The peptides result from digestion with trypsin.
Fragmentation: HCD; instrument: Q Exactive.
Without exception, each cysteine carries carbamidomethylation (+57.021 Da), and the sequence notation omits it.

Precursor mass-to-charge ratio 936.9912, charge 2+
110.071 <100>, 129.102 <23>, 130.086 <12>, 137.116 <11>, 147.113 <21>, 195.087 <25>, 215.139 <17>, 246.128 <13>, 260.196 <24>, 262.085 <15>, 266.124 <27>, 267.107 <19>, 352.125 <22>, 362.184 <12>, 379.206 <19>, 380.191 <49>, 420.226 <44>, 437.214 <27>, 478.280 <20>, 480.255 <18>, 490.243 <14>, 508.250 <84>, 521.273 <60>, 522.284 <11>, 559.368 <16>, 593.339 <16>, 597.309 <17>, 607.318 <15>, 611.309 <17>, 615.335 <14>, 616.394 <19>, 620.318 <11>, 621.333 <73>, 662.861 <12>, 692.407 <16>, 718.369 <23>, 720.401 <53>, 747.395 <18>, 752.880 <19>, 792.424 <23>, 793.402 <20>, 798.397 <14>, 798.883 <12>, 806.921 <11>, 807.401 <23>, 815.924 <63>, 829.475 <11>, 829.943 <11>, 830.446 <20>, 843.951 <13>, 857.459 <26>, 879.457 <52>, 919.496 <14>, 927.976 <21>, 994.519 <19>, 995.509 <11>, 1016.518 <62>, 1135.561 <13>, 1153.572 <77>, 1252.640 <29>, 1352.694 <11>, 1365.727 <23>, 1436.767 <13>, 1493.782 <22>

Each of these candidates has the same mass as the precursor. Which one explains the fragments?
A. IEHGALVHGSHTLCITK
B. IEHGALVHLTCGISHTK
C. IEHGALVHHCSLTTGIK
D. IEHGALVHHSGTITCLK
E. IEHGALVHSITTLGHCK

D
The b and y ion matches total 19 for A, 15 for B, 19 for C, 24 for D and 15 for E.

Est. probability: 0.99
Annotation: imm H 110.071, b5 508.250, y10 1153.572, b6 621.333, y15 2+ 815.924, y9 1016.518, y4 521.273, b7 720.401, y8 879.457, b3 380.191, y3 420.226, y11 1252.640, b4 437.214, int(HGA) 266.124, b8 857.459, int(HG) 195.087, y2 260.196, y12 1365.727, b15 2+ 807.401, y1-H2O 129.102, y7 792.424, y14 1493.782, prec-H2O 2+ 927.976, y1 147.113, b9 994.519, int(EH) 267.107, int(HGAL) 379.206, y14 2+ 747.395, a5 480.255, b12-H2O 2+ 611.309, a2 215.139, a7 692.407, a6 593.339, int(TC) 262.085, b5-H2O 490.243, y13 1436.767, y10-H2O 1135.561, b3-H2O 362.184, y1-NH3 130.086, b12 2+ 620.318, y15-H2O 2+ 806.921, b13 1352.694